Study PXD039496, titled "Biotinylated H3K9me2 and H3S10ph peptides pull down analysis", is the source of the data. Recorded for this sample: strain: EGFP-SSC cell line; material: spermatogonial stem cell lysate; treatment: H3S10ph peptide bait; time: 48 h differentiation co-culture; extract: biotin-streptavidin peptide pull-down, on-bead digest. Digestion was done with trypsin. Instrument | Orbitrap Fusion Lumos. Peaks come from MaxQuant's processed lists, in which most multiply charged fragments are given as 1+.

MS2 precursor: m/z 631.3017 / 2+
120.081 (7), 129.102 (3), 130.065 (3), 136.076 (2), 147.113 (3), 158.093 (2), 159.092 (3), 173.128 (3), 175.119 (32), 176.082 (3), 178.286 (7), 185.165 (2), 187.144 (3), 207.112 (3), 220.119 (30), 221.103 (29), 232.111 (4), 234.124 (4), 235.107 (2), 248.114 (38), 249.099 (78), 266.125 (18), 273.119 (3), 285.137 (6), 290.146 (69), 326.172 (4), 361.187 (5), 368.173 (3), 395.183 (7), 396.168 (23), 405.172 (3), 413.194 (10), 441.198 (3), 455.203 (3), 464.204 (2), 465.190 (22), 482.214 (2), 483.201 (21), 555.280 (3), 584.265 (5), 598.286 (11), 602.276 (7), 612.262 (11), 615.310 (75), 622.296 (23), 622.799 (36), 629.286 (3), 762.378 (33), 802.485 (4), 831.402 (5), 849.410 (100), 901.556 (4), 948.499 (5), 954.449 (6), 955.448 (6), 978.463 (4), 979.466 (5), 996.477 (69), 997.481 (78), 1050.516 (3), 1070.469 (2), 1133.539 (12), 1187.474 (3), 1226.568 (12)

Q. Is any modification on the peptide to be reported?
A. Modifications to report: none.

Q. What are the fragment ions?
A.
175.119	y(1) +R
290.146	y(2) +D
405.172	y(3) +D
615.310	y(5) +PL
762.378	y(6) +F
849.410	y(7) +S
996.477	y(8) +F
1133.539	y(9) +H
266.125	b(2) +QH
413.194	b(3) +F
158.093	y(1)-NH3
273.119	y(2)-NH3
598.286	y(5)-NH3
831.402	y(7)-H2O
978.463	y(8)-H2O
248.114	b(2)-H2O
249.099	b(2)-NH3
395.183	b(3)-H2O
396.168	b(3)-NH3
482.214	b(4)-H2O
483.201	b(4)-NH3
629.286	b(5)-H2O
954.449	b(8)-H2O
622.296	prec-H2O²⁺
207.112	int. FS-CO
235.107	int. FS
285.137	int. HF
326.172	int. PLD
441.198	int. PLDD
120.081	imm F
955.448	b(8)-H2O iso1
997.481	y(8) iso1

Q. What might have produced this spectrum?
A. QHFSFPLDDR
Certainty: very strong
Lower-ranked matches: -

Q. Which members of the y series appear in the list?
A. y1, y2, y3, y5, y6, y7, y8 and y9.

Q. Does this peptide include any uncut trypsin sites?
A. None.